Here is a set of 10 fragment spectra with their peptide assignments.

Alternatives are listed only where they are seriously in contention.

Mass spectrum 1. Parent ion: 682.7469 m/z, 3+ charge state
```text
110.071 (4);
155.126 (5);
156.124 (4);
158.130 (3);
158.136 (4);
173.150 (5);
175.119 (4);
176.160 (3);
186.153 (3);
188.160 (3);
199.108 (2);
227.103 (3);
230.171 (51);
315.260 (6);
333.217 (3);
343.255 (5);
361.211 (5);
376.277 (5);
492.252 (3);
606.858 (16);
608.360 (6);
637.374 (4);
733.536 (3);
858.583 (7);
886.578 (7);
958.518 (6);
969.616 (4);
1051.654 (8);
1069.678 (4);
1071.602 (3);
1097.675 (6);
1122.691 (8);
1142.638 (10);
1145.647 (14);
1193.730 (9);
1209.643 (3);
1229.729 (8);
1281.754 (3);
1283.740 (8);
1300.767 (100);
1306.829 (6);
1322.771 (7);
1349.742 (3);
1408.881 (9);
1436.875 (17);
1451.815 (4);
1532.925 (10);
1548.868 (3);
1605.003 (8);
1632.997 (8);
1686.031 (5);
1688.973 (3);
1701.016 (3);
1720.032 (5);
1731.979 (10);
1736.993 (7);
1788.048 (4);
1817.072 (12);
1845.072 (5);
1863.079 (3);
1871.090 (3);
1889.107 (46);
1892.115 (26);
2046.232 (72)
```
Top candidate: [TMT6plex]-MMATYK[TMT6plex]EK[TMT6plex]K[TMT6plex]
Match confidence: highly likely, 90%
Lower-ranked matches: n/a
Formula: C81[13C]16H164N16[15N]4O22S2
Precursor error: +0.0 ppm
Ion assignments: 230.171 = intact tag | 333.217 = a1 | 361.211 = b1 | 376.277 = y1 | 492.252 = b2 | 733.536 = y2 | 1686.031 = y8 | 2046.232 = p

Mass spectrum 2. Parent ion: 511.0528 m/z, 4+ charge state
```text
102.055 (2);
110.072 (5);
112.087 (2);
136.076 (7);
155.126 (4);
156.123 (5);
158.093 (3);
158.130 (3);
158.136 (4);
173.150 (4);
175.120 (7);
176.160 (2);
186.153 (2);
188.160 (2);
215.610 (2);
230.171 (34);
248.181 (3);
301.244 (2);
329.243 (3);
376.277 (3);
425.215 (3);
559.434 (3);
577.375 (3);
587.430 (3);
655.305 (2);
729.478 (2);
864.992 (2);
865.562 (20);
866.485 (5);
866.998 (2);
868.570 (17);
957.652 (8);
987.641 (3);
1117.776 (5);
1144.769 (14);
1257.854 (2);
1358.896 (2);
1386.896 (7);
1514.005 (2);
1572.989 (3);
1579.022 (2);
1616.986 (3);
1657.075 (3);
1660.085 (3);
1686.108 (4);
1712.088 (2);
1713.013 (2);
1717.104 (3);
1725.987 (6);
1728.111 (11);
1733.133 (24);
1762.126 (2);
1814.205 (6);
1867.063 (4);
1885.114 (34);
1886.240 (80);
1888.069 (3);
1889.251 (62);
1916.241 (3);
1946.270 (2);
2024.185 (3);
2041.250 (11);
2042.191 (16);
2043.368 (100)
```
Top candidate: [TMT6plex]-K[TMT6plex]K[TMT6plex]AEIETEYSR
Match confidence: highly likely, 90%
Lower-ranked matches: n/a
Formula: C82[13C]12H156N19[15N]3O27
Precursor error: -0.1 ppm
Ion assignments: 102.055 = E immonium | 112.087 = R-NH3 immonium | 136.076 = Y immonium | 158.093 = y1-NH3 | 175.120 = y1 | 230.171 = intact tag | 425.215 = y3 | 559.434 = a1 | 587.430 = b1 | 655.305 = y5 | 1144.769 = b4 | 1257.854 = b5 | 1358.896 = a6 | 1386.896 = b6 | 1616.986 = b8

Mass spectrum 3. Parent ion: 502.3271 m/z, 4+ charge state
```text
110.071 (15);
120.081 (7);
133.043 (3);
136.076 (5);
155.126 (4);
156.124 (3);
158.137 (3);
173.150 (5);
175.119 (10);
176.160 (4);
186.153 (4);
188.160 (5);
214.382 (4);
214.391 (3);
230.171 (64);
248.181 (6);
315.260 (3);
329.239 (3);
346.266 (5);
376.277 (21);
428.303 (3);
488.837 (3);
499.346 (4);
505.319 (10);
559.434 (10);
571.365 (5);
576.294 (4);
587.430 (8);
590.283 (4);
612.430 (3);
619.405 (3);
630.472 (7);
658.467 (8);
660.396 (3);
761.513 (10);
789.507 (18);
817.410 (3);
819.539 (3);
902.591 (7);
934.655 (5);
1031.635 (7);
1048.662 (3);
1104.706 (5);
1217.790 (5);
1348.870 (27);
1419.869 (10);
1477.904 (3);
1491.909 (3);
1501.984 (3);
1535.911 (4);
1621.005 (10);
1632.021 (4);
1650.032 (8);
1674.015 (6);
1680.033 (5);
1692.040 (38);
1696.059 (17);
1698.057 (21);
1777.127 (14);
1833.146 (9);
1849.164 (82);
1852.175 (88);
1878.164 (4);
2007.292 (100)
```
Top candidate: [TMT6plex]-K[TMT6plex]AMIEK[TMT6plex]LEK[TMT6plex]
Match confidence: almost certain, 99%
Lower-ranked matches: n/a
Formula: C80[13C]16H168N16[15N]4O22S
Precursor error: +0.6 ppm
Ion assignments: 230.171 = intact tag | 376.277 = y1 | 505.319 = y2 | 559.434 = a1 | 587.430 = b1 | 630.472 = a2 | 658.467 = b2 | 761.513 = a3 | 789.507 = b3 | 902.591 = b4 | 1031.635 = b5 | 1104.706 = y5 | 1217.790 = y6 | 1419.869 = y8 | 1501.984 = b7

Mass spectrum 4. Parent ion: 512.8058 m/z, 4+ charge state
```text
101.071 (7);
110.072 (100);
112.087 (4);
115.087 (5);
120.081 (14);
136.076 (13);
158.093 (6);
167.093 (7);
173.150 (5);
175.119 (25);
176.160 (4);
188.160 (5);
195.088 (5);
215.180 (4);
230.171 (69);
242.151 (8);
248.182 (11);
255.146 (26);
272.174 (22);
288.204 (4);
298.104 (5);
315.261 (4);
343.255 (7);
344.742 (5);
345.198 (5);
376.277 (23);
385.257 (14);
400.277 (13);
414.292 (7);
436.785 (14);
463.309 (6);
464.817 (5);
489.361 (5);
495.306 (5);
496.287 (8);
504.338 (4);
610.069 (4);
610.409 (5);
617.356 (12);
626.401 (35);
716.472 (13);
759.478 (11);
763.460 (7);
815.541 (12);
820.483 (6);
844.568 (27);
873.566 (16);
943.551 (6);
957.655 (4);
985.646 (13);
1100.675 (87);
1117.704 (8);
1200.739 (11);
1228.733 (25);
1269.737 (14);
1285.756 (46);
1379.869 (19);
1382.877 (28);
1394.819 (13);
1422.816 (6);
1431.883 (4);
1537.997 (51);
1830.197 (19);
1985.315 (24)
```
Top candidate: [TMT6plex]-DK[TMT6plex]GIIDQGHIQLPR
Match confidence: almost certain, 99%
Lower-ranked matches: n/a
Formula: C85[13C]8H156N24[15N]2O25
Precursor error: -0.2 ppm
Ion assignments: 101.071 = Q immonium | 110.072 = H immonium | 112.087 = R-NH3 immonium | 158.093 = y1-NH3 | 167.093 = int(GH-CO) | 175.119 = y1 | 195.088 = int(GH) | 230.171 = intact tag | 242.151 = int(IQ) | 255.146 = y2-NH3 | 272.174 = y2 | 345.198 = b1 | 385.257 = y3 | 436.785 = b4++ | 495.306 = y4-H2O | 496.287 = y4-NH3 | 626.401 = y5 | 759.478 = b3 | 763.460 = y6 | 820.483 = y7 | 957.655 = a5 | 985.646 = b5 | 1100.675 = b6 | 1200.739 = a7 | 1228.733 = b7 | 1285.756 = b8 | 1394.819 = a9 | 1422.816 = b9

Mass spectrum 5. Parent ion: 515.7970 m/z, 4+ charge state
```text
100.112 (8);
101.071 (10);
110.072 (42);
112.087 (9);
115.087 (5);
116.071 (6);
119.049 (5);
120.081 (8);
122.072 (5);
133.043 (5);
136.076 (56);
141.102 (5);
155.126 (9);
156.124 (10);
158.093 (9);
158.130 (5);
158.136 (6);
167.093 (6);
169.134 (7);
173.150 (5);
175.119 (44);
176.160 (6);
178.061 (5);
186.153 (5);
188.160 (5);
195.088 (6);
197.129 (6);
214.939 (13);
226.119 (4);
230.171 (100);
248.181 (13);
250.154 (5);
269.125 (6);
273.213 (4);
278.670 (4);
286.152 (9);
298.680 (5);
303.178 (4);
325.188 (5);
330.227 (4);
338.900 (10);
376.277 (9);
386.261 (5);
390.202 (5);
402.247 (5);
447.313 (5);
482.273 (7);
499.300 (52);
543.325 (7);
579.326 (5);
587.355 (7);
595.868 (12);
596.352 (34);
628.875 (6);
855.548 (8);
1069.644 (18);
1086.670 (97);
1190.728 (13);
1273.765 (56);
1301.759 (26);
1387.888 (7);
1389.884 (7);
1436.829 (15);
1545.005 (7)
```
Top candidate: [TMT6plex]-REK[TMT6plex]VDSQYPPVQR
Match confidence: almost certain, 99%
Lower-ranked matches: n/a
Formula: C85[13C]8H152N24[15N]2O26
Precursor error: +0.4 ppm
Ion assignments: 101.071 = Q immonium | 112.087 = R-NH3 immonium | 136.076 = Y immonium | 158.093 = y1-NH3 | 169.134 = int(PV-CO) | 175.119 = y1 | 197.129 = int(PV) | 230.171 = intact tag | 250.154 = y4++ | 286.152 = y2-NH3 | 298.680 = y5++ | 303.178 = y2 | 325.188 = int(PVQ) | 402.247 = y3 | 482.273 = y4-NH3 | 499.300 = y4 | 579.326 = y5-NH3 | 587.355 = b6++ | 596.352 = y5 | 855.548 = b3-NH3 | 1069.644 = b5-NH3 | 1086.670 = b5 | 1273.765 = a7 | 1301.759 = b7

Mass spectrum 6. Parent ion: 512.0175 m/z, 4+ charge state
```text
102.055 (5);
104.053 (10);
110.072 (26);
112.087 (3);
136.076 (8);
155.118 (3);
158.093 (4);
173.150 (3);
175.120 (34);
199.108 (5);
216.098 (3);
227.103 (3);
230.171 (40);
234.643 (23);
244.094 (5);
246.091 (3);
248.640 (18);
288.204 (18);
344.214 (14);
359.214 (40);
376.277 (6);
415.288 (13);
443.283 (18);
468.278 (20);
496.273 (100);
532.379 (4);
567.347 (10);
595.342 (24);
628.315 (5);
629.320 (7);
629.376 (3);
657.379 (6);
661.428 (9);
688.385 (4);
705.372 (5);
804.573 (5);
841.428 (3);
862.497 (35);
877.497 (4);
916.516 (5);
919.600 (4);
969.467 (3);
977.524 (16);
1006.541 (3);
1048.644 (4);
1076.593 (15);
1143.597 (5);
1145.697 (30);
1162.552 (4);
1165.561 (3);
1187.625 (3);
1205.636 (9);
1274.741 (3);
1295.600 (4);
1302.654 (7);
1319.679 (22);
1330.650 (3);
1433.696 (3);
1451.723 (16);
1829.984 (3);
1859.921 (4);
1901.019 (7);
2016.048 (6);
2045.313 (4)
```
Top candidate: [TMT6plex]-EHVMNEVDTNK[TMT6plex]DR
Match confidence: almost certain, 99%
Lower-ranked matches: n/a
Formula: C79[13C]8H143N23[15N]2O29S
Precursor error: -0.2 ppm
Ion assignments: 102.055 = E immonium | 104.053 = M immonium | 110.072 = H immonium | 112.087 = R-NH3 immonium | 158.093 = y1-NH3 | 175.120 = y1 | 216.098 = int(TN) | 230.171 = intact tag | 244.094 = int(NE) | 246.091 = int(MN) | 248.640 = b2++ | 359.214 = b1 | 468.278 = a2 | 496.273 = b2 | 567.347 = a3 | 595.342 = b3 | 688.385 = int(DTNK[TMT6plex]) | 862.497 = y5 | 969.467 = b6 | 977.524 = y6 | 1076.593 = y7 | 1165.561 = b8-H2O | 1187.625 = y8-H2O | 1205.636 = y8 | 1302.654 = y9-NH3 | 1319.679 = y9 | 1433.696 = y10-NH3

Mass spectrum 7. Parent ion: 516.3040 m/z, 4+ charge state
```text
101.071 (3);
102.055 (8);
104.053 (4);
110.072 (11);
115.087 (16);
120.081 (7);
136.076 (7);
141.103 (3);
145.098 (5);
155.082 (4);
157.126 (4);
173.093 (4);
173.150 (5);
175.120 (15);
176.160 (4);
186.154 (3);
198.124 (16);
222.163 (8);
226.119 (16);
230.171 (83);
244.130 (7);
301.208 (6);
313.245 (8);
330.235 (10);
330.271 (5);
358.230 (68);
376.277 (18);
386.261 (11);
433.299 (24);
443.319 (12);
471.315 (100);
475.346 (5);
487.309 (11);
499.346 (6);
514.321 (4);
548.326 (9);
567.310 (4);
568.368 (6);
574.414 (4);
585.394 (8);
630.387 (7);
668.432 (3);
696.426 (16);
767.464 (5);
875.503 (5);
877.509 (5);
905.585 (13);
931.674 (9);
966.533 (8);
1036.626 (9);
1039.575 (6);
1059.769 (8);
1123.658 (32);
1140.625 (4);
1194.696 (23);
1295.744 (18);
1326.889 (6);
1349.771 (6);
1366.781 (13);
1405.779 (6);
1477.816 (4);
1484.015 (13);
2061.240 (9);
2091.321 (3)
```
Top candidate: [TMT6plex]-QIPQATASMK[TMT6plex]DGK[TMT6plex]
Match confidence: almost certain, 99%
Lower-ranked matches: n/a
Formula: C81[13C]12H159N20[15N]3O26S
Precursor error: +0.4 ppm
Ion assignments: 101.071 = Q immonium | 104.053 = M immonium | 145.098 = int(AT-CO) | 155.082 = int(AT-H2O) | 173.093 = int(AT) | 198.124 = int(PQ-CO) | 226.119 = int(PQ) | 230.171 = intact tag | 244.130 = int(ATA) | 330.235 = a1 | 358.230 = b1 | 376.277 = y1 | 433.299 = y2 | 443.319 = a2 | 471.315 = b2 | 548.326 = y3 | 568.368 = b3 | 668.432 = a4 | 696.426 = b4 | 767.464 = b5 | 905.585 = y4 | 1036.626 = y5 | 1123.658 = y6 | 1194.696 = y7 | 1295.744 = y8 | 1366.781 = y9 | 1477.816 = y10-NH3

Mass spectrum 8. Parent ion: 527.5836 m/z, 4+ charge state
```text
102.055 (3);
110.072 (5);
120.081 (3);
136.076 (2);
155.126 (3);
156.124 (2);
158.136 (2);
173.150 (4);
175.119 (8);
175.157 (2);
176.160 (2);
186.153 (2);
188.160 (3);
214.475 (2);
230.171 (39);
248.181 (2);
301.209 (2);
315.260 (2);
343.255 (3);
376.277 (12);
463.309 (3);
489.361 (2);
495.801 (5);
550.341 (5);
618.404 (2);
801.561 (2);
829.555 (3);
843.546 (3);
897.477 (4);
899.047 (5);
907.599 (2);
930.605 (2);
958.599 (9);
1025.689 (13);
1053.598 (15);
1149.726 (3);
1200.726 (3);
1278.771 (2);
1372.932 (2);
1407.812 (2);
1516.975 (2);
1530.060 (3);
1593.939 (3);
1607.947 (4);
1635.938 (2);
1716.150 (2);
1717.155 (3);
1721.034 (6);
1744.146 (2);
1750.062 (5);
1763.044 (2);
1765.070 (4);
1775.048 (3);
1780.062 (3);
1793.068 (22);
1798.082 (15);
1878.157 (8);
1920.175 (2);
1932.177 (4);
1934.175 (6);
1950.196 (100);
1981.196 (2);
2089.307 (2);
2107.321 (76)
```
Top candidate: [TMT6plex]-LK[TMT6plex]EEIEK[TMT6plex]SSK[TMT6plex]
Match confidence: highly likely, 90%
Lower-ranked matches: n/a
Formula: C83[13C]16H171N17[15N]4O27
Precursor error: -0.9 ppm
Ion assignments: 102.055 = E immonium | 230.171 = intact tag | 315.260 = a1 | 343.255 = b1 | 376.277 = y1 | 463.309 = y2 | 550.341 = y3 | 801.561 = a3 | 829.555 = b3 | 907.599 = y4 | 930.605 = a4 | 958.599 = b4 | 1149.726 = y6 | 1200.726 = b6 | 1278.771 = y7 | 1407.812 = y8 | 1765.070 = y9 | 2107.321 = p

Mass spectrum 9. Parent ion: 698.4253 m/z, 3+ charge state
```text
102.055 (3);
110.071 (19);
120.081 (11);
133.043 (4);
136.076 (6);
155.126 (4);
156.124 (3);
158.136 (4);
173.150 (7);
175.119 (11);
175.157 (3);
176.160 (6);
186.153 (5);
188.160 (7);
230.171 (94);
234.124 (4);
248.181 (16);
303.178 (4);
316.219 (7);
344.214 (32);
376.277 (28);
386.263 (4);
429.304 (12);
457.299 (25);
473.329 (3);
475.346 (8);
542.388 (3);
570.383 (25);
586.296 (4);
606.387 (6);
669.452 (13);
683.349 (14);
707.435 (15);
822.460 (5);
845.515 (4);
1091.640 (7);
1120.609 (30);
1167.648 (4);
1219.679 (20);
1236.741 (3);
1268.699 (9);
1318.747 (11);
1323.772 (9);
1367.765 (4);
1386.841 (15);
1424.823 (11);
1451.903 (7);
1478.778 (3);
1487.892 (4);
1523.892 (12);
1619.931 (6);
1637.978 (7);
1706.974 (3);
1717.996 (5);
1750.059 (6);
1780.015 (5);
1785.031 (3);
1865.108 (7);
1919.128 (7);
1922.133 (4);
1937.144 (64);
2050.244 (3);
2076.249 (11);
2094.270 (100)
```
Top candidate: [TMT6plex]-NLLVTSGK[TMT6plex]DTMVK[TMT6plex]
Match confidence: almost certain, 99%
Lower-ranked matches: n/a
Formula: C84[13C]12H168N19[15N]3O26S
Precursor error: +0.3 ppm
Ion assignments: 230.171 = intact tag | 316.219 = a1 | 344.214 = b1 | 376.277 = y1 | 429.304 = a2 | 457.299 = b2 | 475.346 = y2 | 542.388 = a3 | 570.383 = b3 | 606.387 = y3 | 669.452 = b4 | 707.435 = y4 | 822.460 = y5 | 1236.741 = y7 | 1323.772 = y8 | 1386.841 = b9 | 1424.823 = y9 | 1487.892 = b10 | 1523.892 = y10 | 1717.996 = b12 | 1750.059 = y12

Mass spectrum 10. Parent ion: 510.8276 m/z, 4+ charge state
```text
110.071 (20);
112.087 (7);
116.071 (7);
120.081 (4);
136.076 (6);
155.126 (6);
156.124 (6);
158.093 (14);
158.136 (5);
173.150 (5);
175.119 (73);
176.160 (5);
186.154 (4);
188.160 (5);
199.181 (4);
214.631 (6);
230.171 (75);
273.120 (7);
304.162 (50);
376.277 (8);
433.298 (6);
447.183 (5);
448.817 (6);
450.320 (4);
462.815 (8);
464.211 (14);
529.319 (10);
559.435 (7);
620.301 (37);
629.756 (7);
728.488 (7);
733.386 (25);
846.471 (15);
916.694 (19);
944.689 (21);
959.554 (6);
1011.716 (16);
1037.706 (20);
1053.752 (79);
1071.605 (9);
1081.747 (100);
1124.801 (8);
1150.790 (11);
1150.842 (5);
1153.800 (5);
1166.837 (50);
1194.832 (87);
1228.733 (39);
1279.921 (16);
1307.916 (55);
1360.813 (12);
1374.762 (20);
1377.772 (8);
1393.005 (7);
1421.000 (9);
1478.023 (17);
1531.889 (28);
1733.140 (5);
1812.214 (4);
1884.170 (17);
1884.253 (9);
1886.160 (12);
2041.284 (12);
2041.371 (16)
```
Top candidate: [TMT6plex]-K[TMT6plex]K[TMT6plex]HLLIGVSSDR
Match confidence: almost certain, 99%
Lower-ranked matches: n/a
Formula: C83[13C]12H165N22[15N]3O23
Precursor error: -0.5 ppm
Ion assignments: 110.071 = H immonium | 112.087 = R-NH3 immonium | 158.093 = y1-NH3 | 175.119 = y1 | 230.171 = intact tag | 273.120 = y2-NH3 | 447.183 = y4-NH3 | 464.211 = y4 | 559.435 = a1 | 620.301 = y6 | 733.386 = y7 | 846.471 = y8 | 916.694 = a2 | 944.689 = b2 | 959.554 = y9 | 1053.752 = a3 | 1081.747 = b3 | 1166.837 = a4 | 1194.832 = b4 | 1279.921 = a5 | 1307.916 = b5 | 1393.005 = a6 | 1421.000 = b6 | 1478.023 = b7 | 1733.140 = b10-H2O

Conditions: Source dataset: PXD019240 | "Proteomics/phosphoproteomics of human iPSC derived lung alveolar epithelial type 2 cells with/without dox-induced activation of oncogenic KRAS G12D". Sample: Homo sapiens. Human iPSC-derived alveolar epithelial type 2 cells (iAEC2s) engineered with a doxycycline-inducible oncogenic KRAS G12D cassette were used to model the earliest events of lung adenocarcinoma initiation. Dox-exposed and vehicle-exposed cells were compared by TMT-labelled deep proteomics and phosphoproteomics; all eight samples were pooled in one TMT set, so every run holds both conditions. Enzyme: trypsin. The mass spectrometer was Q Exactive HF-X. Processing: isotope clusters collapsed and converted to charge 1; other peaks left as measured.